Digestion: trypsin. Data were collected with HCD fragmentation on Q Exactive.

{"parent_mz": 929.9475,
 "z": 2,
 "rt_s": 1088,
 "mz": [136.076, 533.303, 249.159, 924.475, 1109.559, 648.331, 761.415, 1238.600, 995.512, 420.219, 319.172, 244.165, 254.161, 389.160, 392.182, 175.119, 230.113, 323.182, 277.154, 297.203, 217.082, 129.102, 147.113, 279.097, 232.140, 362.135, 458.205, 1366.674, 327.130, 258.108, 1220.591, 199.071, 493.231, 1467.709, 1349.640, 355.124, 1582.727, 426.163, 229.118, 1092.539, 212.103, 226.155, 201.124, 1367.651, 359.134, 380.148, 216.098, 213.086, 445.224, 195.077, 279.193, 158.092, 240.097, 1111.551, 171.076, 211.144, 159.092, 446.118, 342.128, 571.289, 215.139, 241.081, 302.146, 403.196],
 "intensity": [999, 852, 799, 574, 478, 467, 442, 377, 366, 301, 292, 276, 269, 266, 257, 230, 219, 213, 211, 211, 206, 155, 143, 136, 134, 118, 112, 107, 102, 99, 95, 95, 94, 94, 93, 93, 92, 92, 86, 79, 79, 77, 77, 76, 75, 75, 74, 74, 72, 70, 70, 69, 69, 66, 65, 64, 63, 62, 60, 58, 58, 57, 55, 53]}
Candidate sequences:
1. LYDTQENAYLDLTSGR	99%
Modified residues: none
Formula: C80H123N21O30
Bond coverage: 14 of 15
Marked peaks: {"imm. Y": 136.076, "y1-NH3": 158.092, "y1": 175.119, "int DT-H2O": 199.071, "int LD-CO": 201.124, "int TQ-H2O": 212.103, "int LT": 215.139, "int DT": 217.082, "int LD": 229.118, "int TQ": 230.113, "y2": 232.140, "int QE-H2O": 240.097, "a2": 249.159, "int QE": 258.108, "b2": 277.154, "int YD": 279.097, "y3-NH3": 302.146, "y3": 319.172, "int YDT-H2O": 362.135, "int YDT": 380.148, "b3": 392.182, "y4-NH3": 403.196, "y4": 420.219, "b4": 493.231, "y5": 533.303, "y6": 648.331, "y7": 761.415, "y8": 924.475, "y9": 995.512, "y10-NH3": 1092.539, "y10": 1109.559, "y11-H2O": 1220.591, "y11": 1238.600, "y12-NH3": 1349.640, "y13": 1467.709, "y14": 1582.727}